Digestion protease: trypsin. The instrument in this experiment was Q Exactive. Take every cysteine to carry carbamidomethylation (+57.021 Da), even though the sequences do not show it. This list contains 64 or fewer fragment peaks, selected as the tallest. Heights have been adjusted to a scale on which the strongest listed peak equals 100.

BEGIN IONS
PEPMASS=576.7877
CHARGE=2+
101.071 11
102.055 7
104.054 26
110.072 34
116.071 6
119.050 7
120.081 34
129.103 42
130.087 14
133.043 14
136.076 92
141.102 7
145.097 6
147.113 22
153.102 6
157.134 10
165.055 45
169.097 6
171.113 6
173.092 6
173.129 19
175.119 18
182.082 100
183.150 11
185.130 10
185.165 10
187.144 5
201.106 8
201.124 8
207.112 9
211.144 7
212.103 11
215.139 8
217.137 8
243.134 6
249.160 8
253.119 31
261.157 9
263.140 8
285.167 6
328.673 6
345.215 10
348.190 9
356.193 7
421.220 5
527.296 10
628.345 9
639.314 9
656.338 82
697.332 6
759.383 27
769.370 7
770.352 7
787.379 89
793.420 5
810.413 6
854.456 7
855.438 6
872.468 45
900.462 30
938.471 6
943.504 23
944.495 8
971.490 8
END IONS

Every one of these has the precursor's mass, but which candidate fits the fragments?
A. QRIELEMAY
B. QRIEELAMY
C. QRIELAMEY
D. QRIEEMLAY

Option D.

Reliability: 0.99
Annotation: y1 182.082, y2 253.119, b2 285.167, b4 527.296, b5 656.338, b5 2+ 328.673, b6 787.379, b7 900.462, y3-H2O 348.190, b5-NH3 639.314, b6-H2O 769.370, b6-NH3 770.352, a1 101.071, a5 628.345, a6 759.383, a7 872.468, int. LA-CO 157.134, int. LA 185.130, int. IE-CO 215.139, int. IE 243.134, E immonium 102.055, M immonium 104.054, Y immonium 136.076